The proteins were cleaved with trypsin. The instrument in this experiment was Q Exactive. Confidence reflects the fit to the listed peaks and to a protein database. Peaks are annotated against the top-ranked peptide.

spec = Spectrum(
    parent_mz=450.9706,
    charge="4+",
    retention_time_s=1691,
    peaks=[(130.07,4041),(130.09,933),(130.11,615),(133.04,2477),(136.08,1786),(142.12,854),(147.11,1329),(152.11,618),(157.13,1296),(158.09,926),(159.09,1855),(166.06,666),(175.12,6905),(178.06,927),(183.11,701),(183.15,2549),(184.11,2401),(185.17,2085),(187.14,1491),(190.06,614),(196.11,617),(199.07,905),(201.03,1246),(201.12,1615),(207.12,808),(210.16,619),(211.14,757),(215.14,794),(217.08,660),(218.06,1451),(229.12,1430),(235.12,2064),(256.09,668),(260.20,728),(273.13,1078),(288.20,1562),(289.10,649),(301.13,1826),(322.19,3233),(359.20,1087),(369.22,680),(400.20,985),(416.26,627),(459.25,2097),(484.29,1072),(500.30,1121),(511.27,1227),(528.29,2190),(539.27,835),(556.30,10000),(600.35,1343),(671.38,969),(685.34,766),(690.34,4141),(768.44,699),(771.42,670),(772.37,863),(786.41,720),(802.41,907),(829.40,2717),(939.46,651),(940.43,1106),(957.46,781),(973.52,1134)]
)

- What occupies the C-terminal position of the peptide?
  Arginine, symbol R.

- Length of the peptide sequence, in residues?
  The peptide has 15 residues.

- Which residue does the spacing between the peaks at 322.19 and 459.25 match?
  The spacing of 137.06 matches histidine (H), whose residue mass is 137.06.

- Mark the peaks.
  175.12 y1, 322.19 y2, 459.25 y3, 556.30 y4, 685.34 y5, 229.12 y5(3+), 772.37 y6, 829.40 y7, 957.46 y8, 528.29 b4, 158.09 y1-NH3, 539.27 y4-NH3, 940.43 y8-NH3, 210.16 b2-H2O, 211.14 b2-NH3, 511.27 b4-NH3, 500.30 a4, 190.06 internal GC(cam)-CO, 199.07 internal SE-H2O, 207.12 internal PH-CO, 217.08 internal SE, 218.06 internal GC(cam), 235.12 internal PH, 273.13 internal NW-CO, 289.10 internal C(cam)Q, 301.13 internal NW, 400.20 internal VNW, 133.04 immonium C(cam), 159.09 immonium W

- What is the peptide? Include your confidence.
  KVNWVGC(cam)QGSEPHFR (99%)